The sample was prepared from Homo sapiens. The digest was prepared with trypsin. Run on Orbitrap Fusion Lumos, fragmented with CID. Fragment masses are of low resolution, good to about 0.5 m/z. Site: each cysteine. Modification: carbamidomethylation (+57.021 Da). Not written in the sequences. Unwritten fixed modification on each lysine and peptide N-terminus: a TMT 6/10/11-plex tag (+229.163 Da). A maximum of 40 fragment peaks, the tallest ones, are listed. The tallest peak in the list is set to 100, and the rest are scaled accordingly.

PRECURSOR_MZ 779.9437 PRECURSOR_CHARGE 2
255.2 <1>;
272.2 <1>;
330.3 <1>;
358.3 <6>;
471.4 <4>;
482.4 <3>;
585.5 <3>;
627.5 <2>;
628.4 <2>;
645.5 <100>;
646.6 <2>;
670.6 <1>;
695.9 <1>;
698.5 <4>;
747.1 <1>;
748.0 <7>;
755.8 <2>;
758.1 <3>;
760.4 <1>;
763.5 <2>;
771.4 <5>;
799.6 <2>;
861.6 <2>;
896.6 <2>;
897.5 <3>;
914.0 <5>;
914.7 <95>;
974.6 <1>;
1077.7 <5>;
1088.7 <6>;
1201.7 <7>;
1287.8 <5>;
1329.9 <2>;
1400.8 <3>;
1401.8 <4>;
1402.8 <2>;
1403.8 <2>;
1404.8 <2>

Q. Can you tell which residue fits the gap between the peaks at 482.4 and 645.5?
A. The step is 163.1; tyrosine (Y) has residue mass 163.1 and matches it.

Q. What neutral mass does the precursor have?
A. Result 1557.873 Da; calc: (m/z − 1.00728) × 2.

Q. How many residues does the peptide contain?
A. 11 amino acid residues.

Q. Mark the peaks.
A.
y2+	272.2
y4+	482.4
y5+	645.5
y7+	861.6
y9+	1088.7
y10+	1201.7
b1+	358.3
b2+	471.4
b3+	585.5
b4+	698.5
b5+	799.6
b6+	914.7
b7+	1077.7
b9+	1287.8
y2-NH3+	255.2
y5-H2O+	627.5
b6-H2O+	896.6
b6-NH3+	897.5
a1+	330.3
y5+ 13C	646.6

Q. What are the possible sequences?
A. QINLTDYPIPR - 99%

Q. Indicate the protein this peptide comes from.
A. Transcription factor 20 (TCF20, Q9UGU0), residues 833 to 843.

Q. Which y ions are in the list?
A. y2, y4, y5, y7, y9 and y10.